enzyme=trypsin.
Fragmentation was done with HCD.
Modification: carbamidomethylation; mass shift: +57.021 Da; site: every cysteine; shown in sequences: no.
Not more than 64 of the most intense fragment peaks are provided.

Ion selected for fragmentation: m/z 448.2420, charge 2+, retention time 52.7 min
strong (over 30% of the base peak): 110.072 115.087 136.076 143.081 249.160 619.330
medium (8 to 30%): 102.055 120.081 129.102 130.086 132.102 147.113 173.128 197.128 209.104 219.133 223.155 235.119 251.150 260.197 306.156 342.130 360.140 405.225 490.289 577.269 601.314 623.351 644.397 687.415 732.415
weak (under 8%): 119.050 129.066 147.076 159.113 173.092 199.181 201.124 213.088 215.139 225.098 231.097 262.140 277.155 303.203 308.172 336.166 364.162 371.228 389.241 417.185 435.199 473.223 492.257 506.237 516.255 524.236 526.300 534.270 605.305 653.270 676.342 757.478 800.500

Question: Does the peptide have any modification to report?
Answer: Nope.

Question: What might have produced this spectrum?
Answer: YLETEIK
Reliability: confident, 99%

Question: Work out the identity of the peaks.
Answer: 147.113 -> y1+; 260.197 -> y2+; 389.241 -> y3+; 490.289 -> y4+; 619.330 -> y5+; 732.415 -> y6+; 277.155 -> b2+; 129.102 -> y1-H2O+; 130.086 -> y1-NH3+; 371.228 -> y3-H2O+; 601.314 -> y5-H2O+; 249.160 -> a2+; 342.130 -> int. ETE-H2O; 360.140 -> int. ETE; 473.223 -> int. LETE; 102.055 -> Imm-E; 136.076 -> Imm-Y

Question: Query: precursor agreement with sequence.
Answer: Using the theoretical m/z of 448.2422, one obtains an error of -0.4 ppm.

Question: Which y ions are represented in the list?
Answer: y1, y2, y3, y4, y5 and y6.